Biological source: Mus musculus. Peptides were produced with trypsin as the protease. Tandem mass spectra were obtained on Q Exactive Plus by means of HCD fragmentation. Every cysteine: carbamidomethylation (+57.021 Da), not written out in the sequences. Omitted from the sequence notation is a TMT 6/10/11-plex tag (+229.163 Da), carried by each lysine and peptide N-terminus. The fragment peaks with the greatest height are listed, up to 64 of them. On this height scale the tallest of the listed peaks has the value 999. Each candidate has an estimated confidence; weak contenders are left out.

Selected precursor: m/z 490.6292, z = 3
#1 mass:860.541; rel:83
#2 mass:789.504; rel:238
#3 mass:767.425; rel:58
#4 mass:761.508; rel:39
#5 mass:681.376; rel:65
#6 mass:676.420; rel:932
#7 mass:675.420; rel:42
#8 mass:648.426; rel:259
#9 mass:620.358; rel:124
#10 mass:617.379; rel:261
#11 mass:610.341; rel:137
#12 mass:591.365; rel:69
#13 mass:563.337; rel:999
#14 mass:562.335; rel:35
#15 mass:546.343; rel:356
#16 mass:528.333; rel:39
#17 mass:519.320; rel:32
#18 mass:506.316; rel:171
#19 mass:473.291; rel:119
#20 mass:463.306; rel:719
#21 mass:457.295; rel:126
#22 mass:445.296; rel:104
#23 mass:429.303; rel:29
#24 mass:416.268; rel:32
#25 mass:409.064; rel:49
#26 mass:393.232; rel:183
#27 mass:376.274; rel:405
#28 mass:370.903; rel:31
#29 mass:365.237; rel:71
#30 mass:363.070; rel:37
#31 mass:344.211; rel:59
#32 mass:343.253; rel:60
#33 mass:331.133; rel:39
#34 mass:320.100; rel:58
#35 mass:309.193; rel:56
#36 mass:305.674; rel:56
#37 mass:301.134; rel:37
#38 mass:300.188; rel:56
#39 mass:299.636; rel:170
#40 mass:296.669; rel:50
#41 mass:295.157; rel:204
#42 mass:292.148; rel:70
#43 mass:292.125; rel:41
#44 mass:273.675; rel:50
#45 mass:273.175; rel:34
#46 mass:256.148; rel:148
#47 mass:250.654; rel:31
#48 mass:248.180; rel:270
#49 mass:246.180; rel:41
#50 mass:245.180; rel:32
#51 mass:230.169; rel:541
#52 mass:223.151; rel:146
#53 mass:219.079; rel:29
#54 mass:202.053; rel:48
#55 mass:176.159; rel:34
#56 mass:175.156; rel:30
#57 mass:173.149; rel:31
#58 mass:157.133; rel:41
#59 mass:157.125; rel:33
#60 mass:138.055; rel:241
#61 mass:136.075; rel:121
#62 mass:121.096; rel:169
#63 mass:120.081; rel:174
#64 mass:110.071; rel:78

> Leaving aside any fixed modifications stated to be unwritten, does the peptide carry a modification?
Yes, the following: oxidation on M7.

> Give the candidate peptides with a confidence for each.
YLGLLAM(ox)SK
ID confidence: firm

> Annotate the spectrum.
563.337 b3, 676.420 b4, 463.306 y2, 230.169 intact tag, 376.274 y1, 546.343 y3-64, 617.379 y4-64, 648.426 a4, 789.504 b5, 393.232 b1, 506.316 b2, 223.151 y2-18^2+, 610.341 y3, 136.075 imm. Y, 445.296 y2-18, 860.541 b6, 365.237 a1, 681.376 y4, 305.674 y3^2+, 273.675 y3-64^2+, 296.669 y3-18^2+, 761.508 a5, 219.079 int. AM(ox)

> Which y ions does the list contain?
y1, y2, y3 and y4.